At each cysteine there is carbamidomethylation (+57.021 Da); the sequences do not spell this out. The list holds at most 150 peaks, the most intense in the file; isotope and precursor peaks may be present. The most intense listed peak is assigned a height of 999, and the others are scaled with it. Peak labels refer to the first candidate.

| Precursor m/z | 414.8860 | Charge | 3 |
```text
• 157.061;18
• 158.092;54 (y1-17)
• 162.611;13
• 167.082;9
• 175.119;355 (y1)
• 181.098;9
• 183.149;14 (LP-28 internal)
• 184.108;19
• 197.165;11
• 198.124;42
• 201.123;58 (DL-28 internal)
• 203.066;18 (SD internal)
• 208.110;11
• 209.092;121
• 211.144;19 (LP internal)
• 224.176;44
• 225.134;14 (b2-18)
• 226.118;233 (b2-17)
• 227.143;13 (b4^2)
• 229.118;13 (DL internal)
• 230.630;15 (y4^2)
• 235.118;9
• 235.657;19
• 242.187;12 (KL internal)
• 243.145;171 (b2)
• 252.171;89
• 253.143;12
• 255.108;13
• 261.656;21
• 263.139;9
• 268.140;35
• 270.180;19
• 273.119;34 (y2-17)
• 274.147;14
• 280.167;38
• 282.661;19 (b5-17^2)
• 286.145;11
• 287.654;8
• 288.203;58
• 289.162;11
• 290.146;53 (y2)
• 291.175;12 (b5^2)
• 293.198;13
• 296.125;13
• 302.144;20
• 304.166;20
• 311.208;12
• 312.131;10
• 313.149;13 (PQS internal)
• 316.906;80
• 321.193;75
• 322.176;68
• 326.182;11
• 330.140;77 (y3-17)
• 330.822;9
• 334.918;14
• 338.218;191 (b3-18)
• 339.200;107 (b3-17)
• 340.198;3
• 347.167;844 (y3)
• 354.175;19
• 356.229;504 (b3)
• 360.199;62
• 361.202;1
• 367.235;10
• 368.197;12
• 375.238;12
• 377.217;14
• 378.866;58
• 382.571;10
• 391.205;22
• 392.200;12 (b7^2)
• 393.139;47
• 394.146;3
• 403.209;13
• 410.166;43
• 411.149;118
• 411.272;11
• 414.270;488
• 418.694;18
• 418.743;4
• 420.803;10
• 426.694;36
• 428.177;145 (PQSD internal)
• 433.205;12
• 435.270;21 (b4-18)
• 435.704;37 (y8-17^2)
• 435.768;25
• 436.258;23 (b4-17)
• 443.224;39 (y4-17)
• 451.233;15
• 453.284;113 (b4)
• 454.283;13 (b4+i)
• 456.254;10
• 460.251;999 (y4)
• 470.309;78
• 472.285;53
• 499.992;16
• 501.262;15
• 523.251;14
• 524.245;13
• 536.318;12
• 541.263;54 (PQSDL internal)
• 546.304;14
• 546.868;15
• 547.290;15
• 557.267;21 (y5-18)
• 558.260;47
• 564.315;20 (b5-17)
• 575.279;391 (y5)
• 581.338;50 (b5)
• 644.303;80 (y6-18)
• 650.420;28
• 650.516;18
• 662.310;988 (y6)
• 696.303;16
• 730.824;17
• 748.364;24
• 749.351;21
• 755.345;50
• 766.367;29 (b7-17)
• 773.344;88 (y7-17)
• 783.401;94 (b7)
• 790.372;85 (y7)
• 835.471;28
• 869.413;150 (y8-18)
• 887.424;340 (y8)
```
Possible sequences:
  NKLPQSDLGDR [99%]
Error: -0.2 ppm; Explained intensity: 72%; Bonds covered: 9 of 10; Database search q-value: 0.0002; Neutral mass: 1241.636 Da; Stretches of unproven order: N1-K2

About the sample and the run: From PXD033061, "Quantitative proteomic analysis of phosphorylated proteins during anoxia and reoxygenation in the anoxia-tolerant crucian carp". The biological source of the sample is Carassius carassius. Sample details: material: brain; extract: phosphopeptides (TiO2 enrichment). The protease here was trypsin. The data come from Q Exactive.